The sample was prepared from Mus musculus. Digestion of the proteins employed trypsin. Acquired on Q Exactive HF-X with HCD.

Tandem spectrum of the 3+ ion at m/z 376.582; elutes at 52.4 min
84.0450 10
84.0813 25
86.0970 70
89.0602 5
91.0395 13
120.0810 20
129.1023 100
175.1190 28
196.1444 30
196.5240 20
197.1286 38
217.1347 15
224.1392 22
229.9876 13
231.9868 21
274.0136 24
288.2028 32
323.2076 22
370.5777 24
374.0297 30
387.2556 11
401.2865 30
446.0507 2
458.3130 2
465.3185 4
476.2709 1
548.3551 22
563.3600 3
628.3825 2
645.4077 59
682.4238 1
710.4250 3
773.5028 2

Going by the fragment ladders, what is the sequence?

Since the precursor at m/z 376.582 has charge 3+, its neutral mass is 1126.724 Da.

Stepping through the y ions from the C-terminus, beginning from water plus a proton (19.018):
y1 175.1190: +156.1012 = R
y2 288.2028: +113.0838 = L/I
y3 401.2865: +113.0837 = L/I
y4 548.3551: +147.0686 = F
y5 645.4077: +97.0526 = P
y6 773.5028: +128.0951 = K
Difference between MH+ and the last y ion: 354.23 = an unassigned stretch

Putting the steps together: <gap 354.23>KPFLLR. This is not a full sequence. Any L could be I.

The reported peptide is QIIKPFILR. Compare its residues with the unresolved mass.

The gap of 354.23 is QII, calculated 354.227.
Its calculated mass is 1126.723 Da, and the precursor gives 1126.724.

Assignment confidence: secure, 99%
Matched peaks: 84.0450 -> imm. Q-NH3, 84.0813 -> imm. K-NH3, 86.0970 -> imm. L/I, 120.0810 -> imm. F, 175.1190 -> y1, 224.1392 -> b2-H2O, 288.2028 -> y2, 323.2076 -> y5^2+, 370.5777 -> prec-H2O^3+, 387.2556 -> y6^2+, 401.2865 -> y3, 465.3185 -> b4-H2O, 548.3551 -> y4, 563.3600 -> b5-NH3, 628.3825 -> y5-NH3, 645.4077 -> y5, 710.4250 -> b6-NH3, 773.5028 -> y6